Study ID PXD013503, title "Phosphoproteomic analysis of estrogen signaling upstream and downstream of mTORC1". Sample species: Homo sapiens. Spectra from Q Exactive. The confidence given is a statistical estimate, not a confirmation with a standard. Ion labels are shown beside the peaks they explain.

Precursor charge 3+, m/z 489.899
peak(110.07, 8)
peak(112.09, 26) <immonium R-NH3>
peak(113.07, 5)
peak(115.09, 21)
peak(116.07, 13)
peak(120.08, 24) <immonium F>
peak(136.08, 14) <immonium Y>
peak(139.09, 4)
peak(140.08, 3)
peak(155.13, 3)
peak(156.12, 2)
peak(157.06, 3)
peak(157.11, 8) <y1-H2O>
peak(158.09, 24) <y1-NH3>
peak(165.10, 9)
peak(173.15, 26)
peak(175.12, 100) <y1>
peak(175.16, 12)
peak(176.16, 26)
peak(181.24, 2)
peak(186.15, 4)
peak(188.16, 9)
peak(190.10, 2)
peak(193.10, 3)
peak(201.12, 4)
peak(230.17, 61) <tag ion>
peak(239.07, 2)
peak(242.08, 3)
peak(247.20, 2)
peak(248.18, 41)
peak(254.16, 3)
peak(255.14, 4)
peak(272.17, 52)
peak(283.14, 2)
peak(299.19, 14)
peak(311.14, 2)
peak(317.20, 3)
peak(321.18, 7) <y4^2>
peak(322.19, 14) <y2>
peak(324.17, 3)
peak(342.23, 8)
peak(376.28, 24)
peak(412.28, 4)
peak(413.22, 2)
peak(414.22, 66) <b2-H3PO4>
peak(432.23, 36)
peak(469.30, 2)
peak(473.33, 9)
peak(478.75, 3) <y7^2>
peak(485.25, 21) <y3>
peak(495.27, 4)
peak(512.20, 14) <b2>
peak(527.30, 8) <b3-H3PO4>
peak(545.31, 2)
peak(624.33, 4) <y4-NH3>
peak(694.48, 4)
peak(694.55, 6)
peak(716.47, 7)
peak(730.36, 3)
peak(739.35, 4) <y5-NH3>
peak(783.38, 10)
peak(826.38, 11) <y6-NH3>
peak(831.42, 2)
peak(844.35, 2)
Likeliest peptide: (tmt)-S(ph)DLSDRYFR - moderate; (tmt)-SDLS(ph)DRYFR - very low
Source protein: Protein FAM110B (FAM110B, Q8TC76)
Organism: Homo sapiens
Neutral mass: 1466.675 Da